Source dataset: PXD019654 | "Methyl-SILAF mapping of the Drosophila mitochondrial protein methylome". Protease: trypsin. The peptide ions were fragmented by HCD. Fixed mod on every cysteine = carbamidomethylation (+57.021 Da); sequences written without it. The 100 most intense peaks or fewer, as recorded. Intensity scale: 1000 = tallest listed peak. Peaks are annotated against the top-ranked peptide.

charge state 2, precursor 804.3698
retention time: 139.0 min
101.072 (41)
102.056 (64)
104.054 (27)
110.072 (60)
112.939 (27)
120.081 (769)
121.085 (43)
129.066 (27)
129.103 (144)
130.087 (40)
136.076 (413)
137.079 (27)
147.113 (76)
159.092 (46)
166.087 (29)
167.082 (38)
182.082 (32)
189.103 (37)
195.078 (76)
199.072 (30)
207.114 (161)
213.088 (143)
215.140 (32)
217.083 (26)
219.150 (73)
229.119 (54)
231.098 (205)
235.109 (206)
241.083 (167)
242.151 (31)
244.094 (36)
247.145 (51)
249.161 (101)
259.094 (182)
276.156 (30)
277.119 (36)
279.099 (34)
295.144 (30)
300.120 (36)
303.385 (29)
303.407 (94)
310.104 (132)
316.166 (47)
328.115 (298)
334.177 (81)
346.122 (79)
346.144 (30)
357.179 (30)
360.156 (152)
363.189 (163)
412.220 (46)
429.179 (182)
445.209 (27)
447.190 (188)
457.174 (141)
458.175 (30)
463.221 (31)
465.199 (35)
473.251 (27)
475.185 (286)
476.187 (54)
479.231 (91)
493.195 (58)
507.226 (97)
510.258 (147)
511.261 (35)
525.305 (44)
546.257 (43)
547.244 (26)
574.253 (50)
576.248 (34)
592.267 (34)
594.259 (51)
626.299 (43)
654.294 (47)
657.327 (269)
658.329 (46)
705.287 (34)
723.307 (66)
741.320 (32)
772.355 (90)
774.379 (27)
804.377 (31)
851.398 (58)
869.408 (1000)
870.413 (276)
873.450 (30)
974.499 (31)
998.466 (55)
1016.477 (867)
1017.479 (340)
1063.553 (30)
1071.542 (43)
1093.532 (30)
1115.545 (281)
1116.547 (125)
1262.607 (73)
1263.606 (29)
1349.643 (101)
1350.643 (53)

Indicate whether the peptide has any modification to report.
No, nothing to report.

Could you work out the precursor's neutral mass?
1606.725 Da, where the mass equals 2 times (m/z − 1.00728).

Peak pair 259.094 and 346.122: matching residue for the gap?
The separation is 87.028, consistent with serine (S) at residue mass 87.032.

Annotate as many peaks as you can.
147.113: y1 +K
276.156: y2 +E
363.189: y3 +S
510.258: y4 +F
657.327: y5 +F
772.355: y6 +D
869.408: y7 +P
1016.477: y8 +F
1115.545: y9 +V
1262.607: y10 +F
1349.643: y11 +S
259.094: b2 +EE
346.122: b3 +S
493.195: b4 +F
592.267: b5 +V
129.103: y1-H2O
130.087: y1-NH3
851.398: y7-H2O
998.466: y8-H2O
241.083: b2-H2O
328.115: b3-H2O
475.185: b4-H2O
574.253: b5-H2O
102.056: a1
231.098: a2
465.199: a4
199.072: internal ES-H2O
207.114: internal SF-CO
213.088: internal PD
217.083: internal ES
219.150: internal FV-CO
235.109: internal SF
247.145: internal FV
295.144: internal FF
316.166: internal SFV-H2O
334.177: internal SFV
360.156: internal FPD
463.221: internal ESFV
507.226: internal FPDF
594.259: internal PDFFS
120.081: immonium F
121.085: immonium F+i
476.187: b4-H2O+i
511.261: y4+i
658.329: y5+i
870.413: y7+i
1017.479: y8+i
1116.547: y9+i
1263.606: y10+i
1350.643: y11+i

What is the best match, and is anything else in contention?
EESFVFPDFFSEK (99%)

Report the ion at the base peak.
m/z 869.408 represents y7, namely the last 7 residues (PDFFSEK), charge 1+.